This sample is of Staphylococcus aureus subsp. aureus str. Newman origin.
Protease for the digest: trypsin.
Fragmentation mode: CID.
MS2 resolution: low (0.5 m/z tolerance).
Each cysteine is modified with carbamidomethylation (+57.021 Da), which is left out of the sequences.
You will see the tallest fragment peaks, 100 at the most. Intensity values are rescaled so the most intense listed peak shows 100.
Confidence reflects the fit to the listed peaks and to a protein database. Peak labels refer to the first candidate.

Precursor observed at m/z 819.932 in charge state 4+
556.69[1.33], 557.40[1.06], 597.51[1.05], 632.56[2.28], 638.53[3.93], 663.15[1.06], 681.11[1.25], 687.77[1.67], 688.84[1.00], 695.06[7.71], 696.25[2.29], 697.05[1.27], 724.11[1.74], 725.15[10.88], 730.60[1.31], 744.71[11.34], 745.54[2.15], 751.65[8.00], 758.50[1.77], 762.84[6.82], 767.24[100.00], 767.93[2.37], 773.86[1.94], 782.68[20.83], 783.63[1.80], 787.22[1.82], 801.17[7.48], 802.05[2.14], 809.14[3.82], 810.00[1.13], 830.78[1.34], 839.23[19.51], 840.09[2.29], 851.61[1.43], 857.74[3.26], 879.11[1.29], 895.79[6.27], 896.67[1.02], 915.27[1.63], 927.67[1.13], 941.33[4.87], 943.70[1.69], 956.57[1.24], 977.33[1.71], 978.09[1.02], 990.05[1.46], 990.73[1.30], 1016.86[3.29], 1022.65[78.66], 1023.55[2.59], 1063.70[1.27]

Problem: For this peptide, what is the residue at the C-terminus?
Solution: Arginine (R)

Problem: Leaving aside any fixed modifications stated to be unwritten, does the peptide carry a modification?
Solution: Yes, it carries a heavy SILAC label on R29.

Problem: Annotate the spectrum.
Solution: 1022.65 y27^3+ | 782.68 y15^2+ | 839.23 y16^2+ | 744.71 b12^2+ | 725.15 y14^2+ | 895.79 y17^2+ | 857.74 b14^2+ | 632.56 y12^2+

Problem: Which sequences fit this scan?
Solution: VIPFWTDHISQYLLDGQTVLVSAHGNSIR(+10)
Confidence: very high, 99%
Alternative assignments: none in contention

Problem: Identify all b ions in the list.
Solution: b12 and b14.

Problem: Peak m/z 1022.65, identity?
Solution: m/z 1022.65 is identified as y27^3+, representing the last 27 residues (PFWTDHISQYLLDGQTVLVSAHGNSIR), charge 3+.